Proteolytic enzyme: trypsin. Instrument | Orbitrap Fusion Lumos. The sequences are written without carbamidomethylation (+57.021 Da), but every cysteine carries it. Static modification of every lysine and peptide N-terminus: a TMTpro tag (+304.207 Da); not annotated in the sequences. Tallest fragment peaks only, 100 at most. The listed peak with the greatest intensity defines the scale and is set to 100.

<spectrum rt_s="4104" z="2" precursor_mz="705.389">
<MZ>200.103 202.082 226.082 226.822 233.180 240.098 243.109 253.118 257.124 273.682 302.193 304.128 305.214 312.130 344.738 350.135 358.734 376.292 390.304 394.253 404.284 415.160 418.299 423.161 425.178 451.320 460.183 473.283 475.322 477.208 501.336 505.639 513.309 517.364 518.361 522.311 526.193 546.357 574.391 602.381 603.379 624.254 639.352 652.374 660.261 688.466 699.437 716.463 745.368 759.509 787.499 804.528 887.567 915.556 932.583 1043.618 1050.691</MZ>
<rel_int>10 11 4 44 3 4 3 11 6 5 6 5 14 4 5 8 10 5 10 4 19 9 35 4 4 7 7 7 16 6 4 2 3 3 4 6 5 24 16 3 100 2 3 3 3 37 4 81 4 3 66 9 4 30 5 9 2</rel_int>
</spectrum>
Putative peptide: LQGIAQQNSF, confident, 99%
Molecular formula: C56[13C]7H101N15[15N]2O19
Explained intensity: 66%
Cleavages seen: 8 of 9
Observed mass: 1408.763 Da
Order taken from the database: S9-F10
Fragment annotation:
603.379,b3
716.463,b4
787.499,b5
688.466,a4
418.299,b1
915.556,b6
546.357,b2
305.214,whole tag
253.118,y2
202.082,int(NS)
390.304,a1
200.103,int(AQ)
1043.618,b7
350.135,y3-NH3
477.208,y4-H2O
257.124,int(QQ)
887.567,a6
518.361,a2
699.437,b4-NH3
759.509,a5
243.109,int(QN)